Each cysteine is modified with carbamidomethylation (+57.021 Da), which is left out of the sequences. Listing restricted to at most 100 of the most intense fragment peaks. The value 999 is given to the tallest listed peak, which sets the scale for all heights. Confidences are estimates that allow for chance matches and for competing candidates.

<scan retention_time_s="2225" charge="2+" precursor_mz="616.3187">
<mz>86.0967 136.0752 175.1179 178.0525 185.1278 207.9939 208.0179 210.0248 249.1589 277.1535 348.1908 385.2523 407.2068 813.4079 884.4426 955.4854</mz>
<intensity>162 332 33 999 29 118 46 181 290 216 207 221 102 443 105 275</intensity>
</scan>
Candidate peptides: {"YLAAPESDPLR": "99%"}
Calculated monoisotopic mass: 1230.6245 Da
Matched intensity: 64%
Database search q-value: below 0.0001
Observed mass: 1230.623 Da
Order not fixed by the main ion series: Y1-L2, P5-D8, P9-L10
Fragment ions:
86.0967  immonium L/I
136.0752  immonium Y
175.1179  y1
185.1278  int(LA)
249.1589  a2
277.1535  b2
348.1908  b3
385.2523  y3
407.2068  y7++
813.4079  y7
884.4426  y8
955.4854  y9

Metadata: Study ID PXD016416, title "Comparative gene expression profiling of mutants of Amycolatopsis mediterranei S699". Source species: Amycolatopsis mediterranei S699. Sample details: material: cells. The proteins had been digested by trypsin. The mass spectrometer used for acquisition was Q Exactive.